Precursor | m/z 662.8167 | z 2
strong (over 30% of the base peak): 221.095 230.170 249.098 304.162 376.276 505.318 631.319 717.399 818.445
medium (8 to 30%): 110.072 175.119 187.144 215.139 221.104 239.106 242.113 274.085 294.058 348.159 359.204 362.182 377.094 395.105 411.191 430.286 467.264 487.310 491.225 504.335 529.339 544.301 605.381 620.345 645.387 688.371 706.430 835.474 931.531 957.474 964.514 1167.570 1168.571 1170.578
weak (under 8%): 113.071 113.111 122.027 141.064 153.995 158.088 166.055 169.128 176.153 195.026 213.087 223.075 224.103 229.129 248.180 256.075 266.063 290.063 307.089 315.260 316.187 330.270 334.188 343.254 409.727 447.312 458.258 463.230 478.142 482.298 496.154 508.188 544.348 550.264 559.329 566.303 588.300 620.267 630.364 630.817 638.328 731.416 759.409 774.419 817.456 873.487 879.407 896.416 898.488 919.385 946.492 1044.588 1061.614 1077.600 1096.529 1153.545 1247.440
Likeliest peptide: [TMT6plex]-LSAEEM[Oxidation]DER
P(correct): 0.90
Modified residues: a TMT 6/10/11-plex tag on the N-terminus and oxidation on M6 | Calculated monoisotopic mass: 1323.6179 Da | Precursor mass error: +0.7 ppm | Share of listed intensity explained: 16% | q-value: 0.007 | Source protein: Ras GTPase-activating-like protein IQGAP2 (IQGAP2, Q13576)
Assignments: y1+ = 175.119; y2+ = 304.162; b1+ = 343.254; b2+ = 430.286; b4+ = 630.364; b5+ = 759.409; b7-CH4SO+ = 957.474; a1+ = 315.260; a5+ = 731.416; prec-CH4SO++ = 630.817; tag ion = 230.170

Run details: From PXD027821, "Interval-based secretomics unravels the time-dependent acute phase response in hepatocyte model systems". Organism of origin: Homo sapiens. The proteins were cleaved with trypsin. The data come from Q Exactive.